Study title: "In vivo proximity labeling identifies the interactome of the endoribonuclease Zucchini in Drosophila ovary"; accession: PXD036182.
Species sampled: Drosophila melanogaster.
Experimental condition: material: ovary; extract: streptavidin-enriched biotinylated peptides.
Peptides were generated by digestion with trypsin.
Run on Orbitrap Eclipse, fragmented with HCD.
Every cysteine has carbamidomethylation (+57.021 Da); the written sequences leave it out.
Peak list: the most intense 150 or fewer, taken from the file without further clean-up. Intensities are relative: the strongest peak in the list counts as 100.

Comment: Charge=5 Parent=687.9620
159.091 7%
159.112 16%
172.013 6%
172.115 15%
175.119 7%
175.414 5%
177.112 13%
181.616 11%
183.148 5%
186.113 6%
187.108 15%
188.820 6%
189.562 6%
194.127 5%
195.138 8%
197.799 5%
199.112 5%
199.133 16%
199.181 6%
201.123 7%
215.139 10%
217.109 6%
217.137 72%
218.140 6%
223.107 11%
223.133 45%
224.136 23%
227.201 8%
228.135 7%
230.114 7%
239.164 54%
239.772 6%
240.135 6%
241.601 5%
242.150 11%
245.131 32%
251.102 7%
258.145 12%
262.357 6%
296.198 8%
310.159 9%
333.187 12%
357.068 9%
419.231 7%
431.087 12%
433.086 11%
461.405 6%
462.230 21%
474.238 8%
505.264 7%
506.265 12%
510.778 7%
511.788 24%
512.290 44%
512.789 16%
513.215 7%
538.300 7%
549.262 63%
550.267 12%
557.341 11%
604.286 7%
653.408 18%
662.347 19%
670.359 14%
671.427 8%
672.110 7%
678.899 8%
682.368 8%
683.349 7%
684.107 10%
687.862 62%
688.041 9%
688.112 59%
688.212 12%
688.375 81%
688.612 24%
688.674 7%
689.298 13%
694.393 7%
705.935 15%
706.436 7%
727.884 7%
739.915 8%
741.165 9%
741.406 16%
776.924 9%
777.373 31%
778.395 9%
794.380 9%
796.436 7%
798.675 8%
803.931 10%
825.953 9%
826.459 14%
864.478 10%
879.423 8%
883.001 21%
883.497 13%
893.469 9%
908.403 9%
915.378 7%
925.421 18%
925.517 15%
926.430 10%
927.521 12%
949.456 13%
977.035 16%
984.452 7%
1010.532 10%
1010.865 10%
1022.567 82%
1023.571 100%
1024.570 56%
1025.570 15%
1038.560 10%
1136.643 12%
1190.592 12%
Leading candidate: MLYSSSFDALKKSLVGVQKYIQATDLSEASR [0.90]
PTMs: none
Molecular formula: C152H247N39O49S
Share of listed intensity explained: 17%
Backbone bonds with an ion: 9 of 30
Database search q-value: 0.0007
Protein match: Cofilin/actin-depolymerizing factor homolog (tsr, P45594)
Taxon: Drosophila melanogaster
Fragment ions: 217.137 = a(2), 549.262 = y(5), 245.131 = b(2), 777.373 = y(7), 462.230 = y(4), 662.347 = y(6), 949.456 = y(9), 550.267 = y(5) 13C, 333.187 = y(3), 1190.592 = y(11), 223.107 = y(4)-NH3^2, 175.119 = y(1), 218.140 = a(2) 13C